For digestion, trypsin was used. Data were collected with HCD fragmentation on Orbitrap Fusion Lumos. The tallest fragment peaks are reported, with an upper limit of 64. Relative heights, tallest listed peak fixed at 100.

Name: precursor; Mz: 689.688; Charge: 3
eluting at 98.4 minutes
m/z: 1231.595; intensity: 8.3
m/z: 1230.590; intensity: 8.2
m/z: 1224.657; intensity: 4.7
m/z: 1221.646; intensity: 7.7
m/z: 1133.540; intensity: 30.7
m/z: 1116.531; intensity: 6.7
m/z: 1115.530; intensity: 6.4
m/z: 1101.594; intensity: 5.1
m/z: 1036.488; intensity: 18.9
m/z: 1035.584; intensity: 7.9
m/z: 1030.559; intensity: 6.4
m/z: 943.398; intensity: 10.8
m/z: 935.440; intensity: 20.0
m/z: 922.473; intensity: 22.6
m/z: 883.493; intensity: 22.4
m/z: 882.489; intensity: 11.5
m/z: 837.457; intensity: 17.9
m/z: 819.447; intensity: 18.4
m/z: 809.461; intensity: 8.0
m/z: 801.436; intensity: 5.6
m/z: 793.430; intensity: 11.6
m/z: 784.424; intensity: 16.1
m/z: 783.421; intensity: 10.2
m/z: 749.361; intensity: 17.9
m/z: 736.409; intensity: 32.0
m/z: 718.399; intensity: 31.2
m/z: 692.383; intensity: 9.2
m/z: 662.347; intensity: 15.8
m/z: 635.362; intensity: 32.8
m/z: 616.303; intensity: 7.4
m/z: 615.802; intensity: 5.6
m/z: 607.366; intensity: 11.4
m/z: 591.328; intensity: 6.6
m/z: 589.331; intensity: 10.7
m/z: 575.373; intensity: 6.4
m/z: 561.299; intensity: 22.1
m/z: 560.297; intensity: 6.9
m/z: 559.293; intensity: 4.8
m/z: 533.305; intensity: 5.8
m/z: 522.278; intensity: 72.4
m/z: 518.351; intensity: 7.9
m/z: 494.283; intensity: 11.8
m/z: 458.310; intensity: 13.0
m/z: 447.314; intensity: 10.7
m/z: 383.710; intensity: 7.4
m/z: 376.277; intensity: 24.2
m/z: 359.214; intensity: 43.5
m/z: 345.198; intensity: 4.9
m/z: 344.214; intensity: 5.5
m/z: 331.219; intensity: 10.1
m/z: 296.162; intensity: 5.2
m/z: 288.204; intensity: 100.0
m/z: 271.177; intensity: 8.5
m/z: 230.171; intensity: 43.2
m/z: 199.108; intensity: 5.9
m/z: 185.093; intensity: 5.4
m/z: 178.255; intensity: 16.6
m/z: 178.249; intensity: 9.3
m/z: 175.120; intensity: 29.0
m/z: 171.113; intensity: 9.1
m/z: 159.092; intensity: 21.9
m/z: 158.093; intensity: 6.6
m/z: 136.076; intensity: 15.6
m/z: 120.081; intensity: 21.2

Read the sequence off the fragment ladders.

The precursor has m/z 689.688 and charge 3+, which gives a neutral mass of 2066.042 Da.

The y series is read from the C-terminus and starts from water plus a proton (19.018):
y1 175.120: +156.102 = R
y2 288.204: +113.084 = L/I
y ion 589.331: +301.127 = an unresolved gap
y ion 749.361: +160.030 = C(+57.02)
y ion 935.440: +186.079 = W
y ion 1036.488: +101.048 = T
y ion 1133.540: +97.052 = P
y ion 1230.590: +97.050 = P
Spacing between the final y ion and MH+: 836.46 = an unresolved gap

b ladder from the N-terminus, baseline proton = 1.007:
b1 359.214: +358.207 = E with the terminal +229.16
b2 522.278: +163.064 = Y
b3 635.362: +113.084 = L/I
b4 736.409: +101.047 = T
b5 837.457: +101.048 = T

What the steps support is (tmt)-EYLTTPPTWC(cam)[301.127 Da]LR; they leave the rest open. L is written for L/I.

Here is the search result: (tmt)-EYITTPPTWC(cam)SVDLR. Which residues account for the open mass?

301.127 Da is SVD, whose residues add up to 301.127.
Its calculated mass is 2066.035 Da, and the precursor gives 2066.042.

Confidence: secure
Annotated peaks: 136.08 = imm. Y | 158.09 = y1-17 | 159.09 = imm. W | 171.11 = internal TP-28 | 175.12 = y1 | 199.11 = internal TP | 230.17 = tag ion | 271.18 = y2-17 | 288.20 = y2 | 296.16 = internal TPP | 331.22 = a1 | 359.21 = b1 | 494.28 = a2 | 522.28 = b2 | 589.33 = y5 | 607.37 = a3 | 615.80 = y10^2 | 616.30 = y10^2 iso1 | 635.36 = b3 | 718.40 = b4-18 | 736.41 = b4 | 749.36 = y6 | 809.46 = a5 | 819.45 = b5-18 | 837.46 = b5 | 935.44 = y7 | 1036.49 = y8 | 1115.53 = y9-18 | 1116.53 = y9-18 iso1 | 1133.54 = y9 | 1230.59 = y10 | 1231.60 = y10 iso1